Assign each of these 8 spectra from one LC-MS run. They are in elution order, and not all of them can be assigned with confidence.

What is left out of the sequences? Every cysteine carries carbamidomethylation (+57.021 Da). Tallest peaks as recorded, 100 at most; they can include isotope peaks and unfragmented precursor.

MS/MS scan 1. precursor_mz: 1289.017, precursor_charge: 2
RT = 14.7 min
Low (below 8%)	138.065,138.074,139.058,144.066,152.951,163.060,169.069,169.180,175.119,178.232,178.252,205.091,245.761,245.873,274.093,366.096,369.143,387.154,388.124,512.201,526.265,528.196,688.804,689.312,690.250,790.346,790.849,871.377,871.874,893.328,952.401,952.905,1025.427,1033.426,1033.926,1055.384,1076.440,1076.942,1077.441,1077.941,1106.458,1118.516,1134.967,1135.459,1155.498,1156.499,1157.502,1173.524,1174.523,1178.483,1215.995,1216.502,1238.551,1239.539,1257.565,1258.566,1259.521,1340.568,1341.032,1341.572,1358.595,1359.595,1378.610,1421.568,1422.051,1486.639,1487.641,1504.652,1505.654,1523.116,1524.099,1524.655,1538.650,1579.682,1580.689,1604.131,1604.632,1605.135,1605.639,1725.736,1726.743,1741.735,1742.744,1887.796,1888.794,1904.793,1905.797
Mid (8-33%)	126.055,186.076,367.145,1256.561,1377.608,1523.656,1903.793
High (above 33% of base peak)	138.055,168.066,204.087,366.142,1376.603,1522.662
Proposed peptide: EEQFN[+1403.5073]STYR
Conf.: fairly confident
Molecular formula: C104H161N17O58; Neutral mass: 2576.019 Da; Residues whose order the peaks leave open: E1-Q3, F4-Y8
Peak labels:
- ox HexNAc fragment, 138.055
- ox HexHexNAc, 366.142
- ox HexNAc, 204.087
- Y1, 1376.603
- ox HexNAc-2H2O, 168.066
- Y1+Fuc, 1522.662
- Y1+Fuc isotope, 1523.656
- Y1 isotope, 1377.608
- ox HexNAc-H2O, 186.076
- Y4, 1903.793
- ox HexHexNAc isotope, 367.145
- Y4 isotope, 1904.793
- ox Hex2HexNAc, 528.196
- Y1 2nd isotope, 1378.610
- Y1+Fuc 2nd isotope, 1524.655
- ox HexNAc fragment isotope, 139.058
- Y0, 1173.524
- Y2, 1579.682
- ox HexNAc fragment, 144.066
- ox HexNAc isotope, 205.091
- Y4++, 952.401
- Y2+Fuc, 1725.736
- Y2 isotope, 1580.689
- Y3, 1741.735
- Y2++, 790.346
- b(3)-H2O, 369.143
- ox HexNAc-2H2O isotope, 169.069
- y(1), 175.119
- Y4++ isotope, 952.905
- Y2+Fuc isotope, 1726.743
- Y0 isotope, 1174.523
- ox HexHexNAcFuc, 512.201
- Y2++ isotope, 790.849
- Y3 isotope, 1742.744
- Y5++, 1033.426
- Y3++, 871.377
- Y4 2nd isotope, 1905.797
- Y5++ isotope, 1033.926
- Y1++, 688.804
- b(3), 387.154
- Y1++ isotope, 689.312
- Y3++ isotope, 871.874

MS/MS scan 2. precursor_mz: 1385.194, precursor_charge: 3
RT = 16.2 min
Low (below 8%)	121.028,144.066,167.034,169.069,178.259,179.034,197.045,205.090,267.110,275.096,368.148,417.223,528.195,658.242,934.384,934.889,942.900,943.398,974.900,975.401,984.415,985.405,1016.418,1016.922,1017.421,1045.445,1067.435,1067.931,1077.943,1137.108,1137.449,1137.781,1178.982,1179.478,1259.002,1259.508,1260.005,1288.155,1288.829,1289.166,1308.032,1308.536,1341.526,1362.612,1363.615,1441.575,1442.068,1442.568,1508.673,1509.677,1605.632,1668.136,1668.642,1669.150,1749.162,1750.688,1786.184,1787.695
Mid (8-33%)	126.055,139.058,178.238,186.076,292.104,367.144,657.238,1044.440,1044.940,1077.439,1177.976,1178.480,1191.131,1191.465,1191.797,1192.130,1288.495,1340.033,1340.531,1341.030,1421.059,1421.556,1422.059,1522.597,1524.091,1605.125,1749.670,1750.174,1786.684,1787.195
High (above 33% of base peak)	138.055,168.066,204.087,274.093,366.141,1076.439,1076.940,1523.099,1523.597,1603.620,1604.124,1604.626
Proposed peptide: HEEGHM[+15.9949]LN[+2204.7724]CTCFGQGR
Conf.: fairly confident
Molecular formula: C161H253N33O88S3; Neutral mass: 4152.560 Da; Residues whose order the peaks leave open: H1-E2, E3-N8, C9-F12, G13-R16
Peak labels:
- ox HexNAc fragment, 138.055
- ox HexNAc, 204.087
- ox HexHexNAc, 366.141
- ox HexNAc-2H2O, 168.066
- Y1++ isotope, 1076.940
- Y1++, 1076.439
- ox NeuAc-H2O, 274.093
- Y1++ 2nd isotope, 1077.439
- ox HexNAc-H2O, 186.076
- ox HexHexNAcNeuAc, 657.238
- Y4++ isotope, 1340.531
- ox NeuAc, 292.104
- Y4++, 1340.033
- Y5++ isotope, 1421.556
- ox HexHexNAc isotope, 367.144
- Y4++ 2nd isotope, 1341.030
- Y5++, 1421.059
- Y2++ isotope, 1178.480
- Y5++ 2nd isotope, 1422.059
- ox HexNAc fragment isotope, 139.058
- Y2++, 1177.976
- Y3++ isotope, 1259.508
- Y3++, 1259.002
- ox HexNAc isotope, 205.090
- Y1++ 3rd isotope, 1077.943
- Y2++ 2nd isotope, 1178.982
- Y3++ 2nd isotope, 1260.005
- Y0++, 974.900
- ox HexNAc fragment, 144.066
- Y0++ isotope, 975.401
- y(8), 985.405
- ox Hex2HexNAc, 528.195
- ox HexNAc-2H2O isotope, 169.069
- ox HexHexNAcNeuAc isotope, 658.242
- ox HexHexNAc 2nd isotope, 368.148
- Y4++ 3rd isotope, 1341.526
- ox NeuAc-H2O isotope, 275.096
- y(4), 417.223
- b(2), 267.110
- Y2++ 3rd isotope, 1179.478

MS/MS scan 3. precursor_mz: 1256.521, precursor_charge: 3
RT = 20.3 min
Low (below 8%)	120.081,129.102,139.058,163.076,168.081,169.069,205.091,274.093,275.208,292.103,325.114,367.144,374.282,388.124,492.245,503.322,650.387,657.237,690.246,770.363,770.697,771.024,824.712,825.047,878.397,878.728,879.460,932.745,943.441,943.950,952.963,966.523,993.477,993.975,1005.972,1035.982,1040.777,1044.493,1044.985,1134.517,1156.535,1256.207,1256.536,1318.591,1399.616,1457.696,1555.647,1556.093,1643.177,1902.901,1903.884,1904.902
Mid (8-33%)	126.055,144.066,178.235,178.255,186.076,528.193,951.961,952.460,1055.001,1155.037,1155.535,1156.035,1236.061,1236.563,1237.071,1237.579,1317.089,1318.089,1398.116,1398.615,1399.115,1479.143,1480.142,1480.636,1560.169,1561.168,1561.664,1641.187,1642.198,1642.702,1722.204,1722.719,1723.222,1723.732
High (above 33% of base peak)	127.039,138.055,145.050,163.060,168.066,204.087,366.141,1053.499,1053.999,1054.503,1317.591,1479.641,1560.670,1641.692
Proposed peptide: FSDGLESNSSTQFEVKK plus an N-glycan near 1865 Da; its composition is open
Conf.: fairly confident
Neutral mass: 3766.541 Da
Peak labels:
- Y1++, 1053.499
- ox HexNAc, 204.087
- Y1++ isotope, 1053.999
- ox HexNAc fragment, 138.055
- Y1++ 2nd isotope, 1054.503
- ox HexHexNAc, 366.141
- ox HexNAc-2H2O, 168.066
- Y4++ isotope, 1317.591
- Y2++ isotope, 1155.535
- Y3++ isotope, 1236.563
- Y2++, 1155.037
- ox HexNAc-H2O, 186.076
- Y4++, 1317.089
- Y5++ isotope, 1398.615
- Y3++, 1236.061
- Y4++ 2nd isotope, 1318.089
- Y3++ 2nd isotope, 1237.071
- Y2++ 2nd isotope, 1156.035
- Y5++ 2nd isotope, 1399.115
- Y5++, 1398.116
- Y0++, 951.961
- Y0++ isotope, 952.460
- Y1++ 3rd isotope, 1055.001
- ox Hex2HexNAc, 528.193
- ox HexNAc fragment, 144.066
- Y3++ 3rd isotope, 1237.579
- Y5++ 3rd isotope, 1399.616
- Y4++ 3rd isotope, 1318.591
- ox HexHexNAc isotope, 367.144
- Y0, 1902.901
- ox HexNAc isotope, 205.091
- Y2+++ isotope, 770.697
- ox HexNAc fragment isotope, 139.058
- Y0++ 2nd isotope, 952.963
- immonium F, 120.081
- Y2+++, 770.363
- Y4+++ isotope, 878.728
- Y2++ 3rd isotope, 1156.535
- y(1)-H2O, 129.102
- ox HexNAc-2H2O isotope, 169.069
- Y4+++, 878.397
- y(5), 650.387
- Y2+++ 2nd isotope, 771.024
- y(2), 275.208
- y(3), 374.282
- y(4), 503.322
- y(8), 966.523

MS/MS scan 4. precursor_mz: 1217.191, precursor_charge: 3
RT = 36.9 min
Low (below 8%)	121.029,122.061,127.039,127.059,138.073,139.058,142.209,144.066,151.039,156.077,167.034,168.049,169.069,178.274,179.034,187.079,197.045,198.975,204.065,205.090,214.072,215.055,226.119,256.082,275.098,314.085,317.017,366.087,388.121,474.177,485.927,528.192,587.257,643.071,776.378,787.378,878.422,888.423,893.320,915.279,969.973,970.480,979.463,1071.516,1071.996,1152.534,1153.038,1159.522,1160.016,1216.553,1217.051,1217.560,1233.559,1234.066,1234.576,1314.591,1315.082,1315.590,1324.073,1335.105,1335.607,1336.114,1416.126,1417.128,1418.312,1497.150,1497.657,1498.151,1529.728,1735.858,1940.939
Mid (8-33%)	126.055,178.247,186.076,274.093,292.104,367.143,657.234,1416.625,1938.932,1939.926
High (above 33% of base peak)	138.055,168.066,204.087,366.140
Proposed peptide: ALPQPQN[+1913.6770]VTSLLGCTH
Conf.: fairly confident
Molecular formula: C147H241N27O77S; Neutral mass: 3648.551 Da; Residues whose order the peaks leave open: A1-L2, P3-V8, S10-L11, G13-T15
Peak labels:
- ox HexNAc fragment, 138.055
- ox HexNAc, 204.087
- ox HexHexNAc, 366.140
- ox HexNAc-2H2O, 168.066
- ox NeuAc-H2O, 274.093
- ox HexNAc-H2O, 186.076
- Y1, 1938.932
- Y1 isotope, 1939.926
- ox HexHexNAcNeuAc, 657.234
- ox NeuAc, 292.104
- ox HexHexNAc isotope, 367.143
- Y4++, 1233.559
- Y4++ isotope, 1234.066
- ox HexNAc fragment, 144.066
- ox HexNAc fragment isotope, 139.058
- ox HexNAc isotope, 205.090
- Y5++ isotope, 1315.082
- y(8), 888.423
- ox Hex2HexNAc, 528.192
- Y1++, 969.973
- Y0, 1735.858
- ox HexNAc-2H2O isotope, 169.069
- y(4), 474.177
- Y1 2nd isotope, 1940.939
- Y3++, 1152.534
- Y3++ isotope, 1153.038
- internal-PQ, 226.119
- Y5++, 1314.591
- y(5), 587.257
- Y5++ 2nd isotope, 1315.590
- Y1++ isotope, 970.480
- y(7), 787.378
- ox HexNAc-H2O isotope, 187.079
- Y4++ 2nd isotope, 1234.576
- ox NeuAc-H2O isotope, 275.098
- Y2++, 1071.516
- y(14)++, 776.378
- y(1), 156.077

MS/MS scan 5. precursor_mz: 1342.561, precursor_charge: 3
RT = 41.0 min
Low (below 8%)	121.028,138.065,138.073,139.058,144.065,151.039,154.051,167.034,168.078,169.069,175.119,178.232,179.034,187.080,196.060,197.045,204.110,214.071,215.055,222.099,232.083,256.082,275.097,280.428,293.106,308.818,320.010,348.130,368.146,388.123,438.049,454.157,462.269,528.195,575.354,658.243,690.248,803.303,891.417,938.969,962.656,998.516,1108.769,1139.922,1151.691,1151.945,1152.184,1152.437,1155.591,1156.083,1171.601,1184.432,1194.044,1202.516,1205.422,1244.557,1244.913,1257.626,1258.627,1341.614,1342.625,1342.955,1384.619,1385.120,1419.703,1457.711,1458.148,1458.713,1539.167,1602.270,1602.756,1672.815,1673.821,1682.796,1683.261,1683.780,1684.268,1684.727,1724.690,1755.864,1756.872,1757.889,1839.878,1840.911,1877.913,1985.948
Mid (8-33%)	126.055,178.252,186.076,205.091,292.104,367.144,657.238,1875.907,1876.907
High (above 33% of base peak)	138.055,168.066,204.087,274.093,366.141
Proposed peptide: NTSISTAYMELSSLR, glycosylated (about 2353 Da of glycan, composition uncertain)
Conf.: fairly confident
Neutral mass: 4024.661 Da
Peak labels:
- ox HexNAc, 204.087
- ox HexNAc fragment, 138.055
- ox HexHexNAc, 366.141
- ox HexNAc-2H2O, 168.066
- ox HexNAc-H2O, 186.076
- ox HexHexNAc isotope, 367.144
- Y1, 1875.907
- Y1 isotope, 1876.907
- ox HexNAc isotope, 205.091
- ox HexNAc fragment isotope, 139.058
- ox HexNAc fragment, 144.065
- ox Hex2HexNAc, 528.195
- Y1 2nd isotope, 1877.913
- Y0, 1672.815
- Y0 isotope, 1673.821
- ox HexNAc-2H2O isotope, 169.069
- y(11), 1257.626
- y(11) isotope, 1258.627
- y(8), 998.516
- ox HexHexNAc 2nd isotope, 368.146
- ox HexNAc-H2O isotope, 187.080
- y(1), 175.119
- y(13), 1457.711
- y(13) isotope, 1458.713
- y(5), 575.354
- y(4), 462.269

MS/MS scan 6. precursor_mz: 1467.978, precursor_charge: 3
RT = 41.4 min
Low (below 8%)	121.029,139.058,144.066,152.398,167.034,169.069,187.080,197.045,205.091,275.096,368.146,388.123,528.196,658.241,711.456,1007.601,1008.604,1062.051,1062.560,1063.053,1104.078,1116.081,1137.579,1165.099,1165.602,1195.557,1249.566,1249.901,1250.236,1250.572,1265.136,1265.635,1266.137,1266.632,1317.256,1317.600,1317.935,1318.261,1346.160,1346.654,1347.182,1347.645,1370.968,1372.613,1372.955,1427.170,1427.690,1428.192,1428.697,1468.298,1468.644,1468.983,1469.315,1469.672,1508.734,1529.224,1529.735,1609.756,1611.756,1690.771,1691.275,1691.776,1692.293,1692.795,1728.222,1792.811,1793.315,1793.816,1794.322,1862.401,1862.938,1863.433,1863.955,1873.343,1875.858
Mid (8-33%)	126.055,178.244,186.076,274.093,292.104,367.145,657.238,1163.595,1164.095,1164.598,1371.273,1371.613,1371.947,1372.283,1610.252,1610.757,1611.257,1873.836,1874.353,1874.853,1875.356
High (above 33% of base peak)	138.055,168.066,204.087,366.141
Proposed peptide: no peptide assigned
Neutral mass: 4400.912 Da

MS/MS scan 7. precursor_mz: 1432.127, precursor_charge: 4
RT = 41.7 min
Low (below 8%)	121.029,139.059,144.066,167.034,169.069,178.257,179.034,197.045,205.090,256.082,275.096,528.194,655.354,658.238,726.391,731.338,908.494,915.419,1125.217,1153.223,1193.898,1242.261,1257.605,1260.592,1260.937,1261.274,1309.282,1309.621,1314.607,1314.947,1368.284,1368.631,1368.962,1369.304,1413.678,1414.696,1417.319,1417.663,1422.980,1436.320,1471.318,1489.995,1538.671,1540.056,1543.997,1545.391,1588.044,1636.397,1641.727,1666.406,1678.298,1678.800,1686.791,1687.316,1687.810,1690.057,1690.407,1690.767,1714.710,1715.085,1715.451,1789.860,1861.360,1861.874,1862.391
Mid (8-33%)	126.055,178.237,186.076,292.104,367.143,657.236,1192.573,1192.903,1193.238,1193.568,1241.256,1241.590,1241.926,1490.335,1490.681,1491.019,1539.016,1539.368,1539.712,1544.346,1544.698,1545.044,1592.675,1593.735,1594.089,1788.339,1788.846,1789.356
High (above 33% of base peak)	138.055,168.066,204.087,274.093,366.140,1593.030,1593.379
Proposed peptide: FSLLGHASISCTVEN[+2350.8304]ETIGVWRPSPPTCEK at M+2
Conf.: fairly confident
Molecular formula: C237H376N46O112S2; Neutral mass: 5724.479 Da (M+2 peak); Residues whose order the peaks leave open: F1-H6, S8-I18, G19-V20, W21-R22, P23-S24, P25-K30
Peak labels:
- ox HexNAc fragment, 138.055
- ox HexNAc, 204.087
- ox HexHexNAc, 366.140
- ox NeuAc-H2O, 274.093
- ox HexNAc-2H2O, 168.066
- ox HexHexNAcNeuAc, 657.236
- Y1+++ isotope, 1192.903
- Y1+++ 2nd isotope, 1193.238
- ox HexNAc-H2O, 186.076
- ox NeuAc, 292.104
- Y1++ isotope, 1788.846
- Y1++ 2nd isotope, 1789.356
- Y1+Fuc+++ isotope, 1241.590
- Y1+Fuc+++ 2nd isotope, 1241.926
- Y1+++, 1192.573
- ox HexHexNAc isotope, 367.143
- Y1+++ 3rd isotope, 1193.568
- Y1++, 1788.339
- Y1+Fuc+++, 1241.256
- Y1+Fuc+++ 3rd isotope, 1242.261
- ox HexHexNAcNeuAc isotope, 658.238
- ox HexNAc isotope, 205.090
- Y1+Fuc++ isotope, 1861.874
- Y1++ 3rd isotope, 1789.860
- ox HexNAc fragment, 144.066
- ox HexNAc fragment isotope, 139.059
- ox Hex2HexNAc, 528.194
- ox NeuAc-H2O isotope, 275.096
- Y1+Fuc++ 2nd isotope, 1862.391
- y(6), 731.338
- b(6), 655.354
- b(7), 726.391
- y(12), 1413.678
- ox HexNAc-2H2O isotope, 169.069
- Y0++, 1686.791
- y(8), 915.419
- Y4+++, 1368.284
- Y1+Fuc++, 1861.360
- b(9)-H2O, 908.494
- y(10), 1257.605

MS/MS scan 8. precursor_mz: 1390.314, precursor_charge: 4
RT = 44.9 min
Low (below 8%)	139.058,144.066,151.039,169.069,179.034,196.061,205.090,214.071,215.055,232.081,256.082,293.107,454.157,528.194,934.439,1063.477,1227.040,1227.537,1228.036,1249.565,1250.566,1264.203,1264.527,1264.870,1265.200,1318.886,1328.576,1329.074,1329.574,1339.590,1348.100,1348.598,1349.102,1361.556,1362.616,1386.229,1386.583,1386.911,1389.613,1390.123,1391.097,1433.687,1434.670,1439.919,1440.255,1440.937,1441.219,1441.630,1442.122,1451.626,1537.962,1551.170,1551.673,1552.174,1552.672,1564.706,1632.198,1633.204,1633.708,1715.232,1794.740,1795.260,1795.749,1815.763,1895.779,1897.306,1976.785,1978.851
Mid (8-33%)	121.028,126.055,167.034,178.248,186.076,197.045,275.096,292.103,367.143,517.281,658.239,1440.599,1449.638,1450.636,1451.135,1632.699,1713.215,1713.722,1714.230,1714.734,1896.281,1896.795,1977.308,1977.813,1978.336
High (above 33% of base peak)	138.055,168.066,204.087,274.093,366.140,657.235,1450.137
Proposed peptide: ELPGVCN[+2861.0001]ETMMALWEECKPCLK at M+2
Conf.: fairly confident
Molecular formula: C223H359N37O115S5; Neutral mass: 5557.227 Da (M+2 peak); Residues whose order the peaks leave open: E1-L2, P3-M10, A12-L13, E16-K18, P19-K22
Peak labels:
- ox HexNAc, 204.087
- ox HexHexNAc, 366.140
- ox HexNAc fragment, 138.055
- ox NeuAc-H2O, 274.093
- ox HexNAc-2H2O, 168.066
- ox HexHexNAcNeuAc, 657.235
- Y1++ isotope, 1450.137
- ox NeuAc, 292.103
- Y1++ 2nd isotope, 1450.636
- ox HexNAc-H2O, 186.076
- Y1++, 1449.638
- Y4++ isotope, 1713.722
- Y4++ 2nd isotope, 1714.230
- Y1++ 3rd isotope, 1451.135
- ox HexHexNAc isotope, 367.143
- ox HexHexNAcNeuAc isotope, 658.239
- y(4), 517.281
- Y4++ 3rd isotope, 1714.734
- ox NeuAc-H2O isotope, 275.096
- Y4++, 1713.215
- Y3++ isotope, 1632.699
- Y3++ 2nd isotope, 1633.204
- ox HexNAc isotope, 205.090
- ox Hex2HexNAc, 528.194
- ox HexNAc fragment, 144.066
- ox HexNAc fragment isotope, 139.058
- Y2++ isotope, 1551.673
- Y2++ 3rd isotope, 1552.672
- y(9), 1249.565
- Y2++ 2nd isotope, 1552.174
- Y0++ isotope, 1348.598
- Y3++, 1632.198
- Y3++ 3rd isotope, 1633.708
- Y0++ 2nd isotope, 1349.102
- Y0++, 1348.100
- ox HexNAc-2H2O isotope, 169.069
- Y2++, 1551.170
- ox NeuAc isotope, 293.107
- y(20)++ isotope, 1227.537
- y(9) isotope, 1250.566
- y(11), 1433.687
- y(8), 1063.477
- y(20)++, 1227.040
- y(20)++ 2nd isotope, 1228.036
- y(12), 1564.706
- y(7), 934.439

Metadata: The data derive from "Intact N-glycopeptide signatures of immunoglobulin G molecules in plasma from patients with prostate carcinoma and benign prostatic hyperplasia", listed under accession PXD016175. Sample: Homo sapiens. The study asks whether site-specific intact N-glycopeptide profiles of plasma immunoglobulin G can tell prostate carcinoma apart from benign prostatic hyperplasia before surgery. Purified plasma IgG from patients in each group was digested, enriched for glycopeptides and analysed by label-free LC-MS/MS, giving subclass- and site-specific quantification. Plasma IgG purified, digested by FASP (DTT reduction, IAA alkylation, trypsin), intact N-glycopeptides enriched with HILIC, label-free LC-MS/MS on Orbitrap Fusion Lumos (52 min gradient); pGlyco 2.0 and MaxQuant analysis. The sample: material: blood plasma, purified IgG; clinical group: benign prostatic hyperplasia; extract: HILIC N-glycopeptide enrichment. Protease: trypsin. Run on Orbitrap Fusion Lumos, fragmented with HCD.